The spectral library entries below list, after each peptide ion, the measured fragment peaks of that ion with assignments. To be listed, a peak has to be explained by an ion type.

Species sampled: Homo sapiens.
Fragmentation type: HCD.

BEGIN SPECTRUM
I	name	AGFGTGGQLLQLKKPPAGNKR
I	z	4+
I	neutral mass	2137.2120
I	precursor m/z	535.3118
mass/charge intensity   Annotation
===================================
120.0812    100         immonium F
129.0662    8           b2
175.1194    12          y1
243.1095    7           GGQ internal
370.2138    51          y7^2
554.8509    9           y10^2
569.0133    20          y16^3
569.3461    26          y16^3 iso1
602.6989    11          y17^3
603.0310    19          y17^3 iso1
610.3703    10          y11-NH3^2
618.8832    10          y11^2
619.3813    11          y11^2 iso1
621.7000    21          y18^3
642.3707    23          y6
675.4234    12          y12^2
731.9668    17          y13^2
739.4207    69          y7
824.5037    7           y15^2
853.0171    26          y16^2
867.5154    9           y8
932.0532    9           y18^2
995.6148    7           y9
END SPECTRUM
ID confidence: 0.99

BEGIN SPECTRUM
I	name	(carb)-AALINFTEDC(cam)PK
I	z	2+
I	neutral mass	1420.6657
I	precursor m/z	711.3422
mass/charge intensity   Annotation
===================================
120.0809    9           immonium F
129.1024    25          y1-H2O
130.0865    7           y1-NH3
147.1132    22          y1
157.1340    8           AL-CO internal
158.0927    13          a2
185.1284    5           AL internal
186.0877    100         b2
199.1810    12          LI-CO internal
226.1556    9           y2-H2O
227.1758    8           LI internal
228.1347    20          IN internal
234.1244    7           NF-CO internal
244.1660    56          y2
249.1233    5           FT internal
262.1185    12          NF internal
271.1769    29          a3
299.1718    93          b3
346.1254    6           TED internal
363.1670    5           NFT internal
404.1971    28          y3
412.2556    14          b4
493.1949    5           FTED internal
519.2239    16          y4
630.2588    5           y5-H2O
648.2669    16          y5
749.3136    36          y6
896.3850    23          y7
993.3950    13          y8-NH3
1010.4266   54          y8
1106.4877   8           y9-NH3
1123.5109   29          y9
END SPECTRUM
ID confidence: 0.99

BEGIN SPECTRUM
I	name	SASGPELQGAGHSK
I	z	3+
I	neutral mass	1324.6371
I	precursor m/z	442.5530
mass/charge intensity   Annotation
===================================
129.1023    6           y1-H2O
131.0816    100         a2
147.1132    5           y1
159.0767    38          b2
234.1447    15          y2
242.1137    9           SGP internal
284.1243    17          GPE internal
323.1462    11          GAGH internal
334.1619    6           y7-NH3^2
340.1867    14          PEL internal
371.1564    15          SGPE internal
371.2037    13          y3
428.2247    15          y4
499.2629    11          y5
503.2610    5           y10-H2O^2
511.2151    10          b6-H2O
512.2639    14          y10^2
529.2258    7           b6
538.2748    8           y6-H2O
556.2845    62          y6
666.3323    11          y7-H2O
667.3160    44          y7-NH3
684.3416    12          y7
797.4267    26          y8
908.4579    7           y9-H2O
926.4703    13          y9
END SPECTRUM
ID confidence: 0.99

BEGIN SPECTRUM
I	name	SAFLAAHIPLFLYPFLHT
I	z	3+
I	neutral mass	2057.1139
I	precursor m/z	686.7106
mass/charge intensity   Annotation
===================================
120.0812    100         immonium F
131.0817    12          a2
136.0760    64          immonium Y
157.1340    7           LA-CO internal
159.0768    11          b2
183.1497    9           IP-CO internal
185.1290    8           LA internal
211.1449    8           IP internal
217.1337    8           PF-CO internal
223.1560    12          HI-CO internal
233.1653    13          FL-CO internal
239.1142    19          y2-H2O
245.1290    15          PF internal
251.1503    20          HI internal
257.1246    42          y2
261.1241    8           YP internal
261.1591    10          FL internal
280.1404    12          AAH internal
306.1442    11          b3
307.6699    9           y5^2
352.1982    13          y3-H2O
358.2131    13          PLF internal
370.2076    11          y3
393.2246    16          LAAH internal
495.2738    15          PFLH internal
517.2787    7           y4
596.3217    16          y5-H2O
614.3306    71          y5
670.3715    11          a7
698.3622    33          b7
777.3920    22          y6
783.4507    8           a8
811.4482    67          b8
890.4767    9           y7
1021.5897   24          b10
1168.6528   17          b11
1247.6808   11          y10
1281.7224   8           b12
END SPECTRUM
ID confidence: 0.99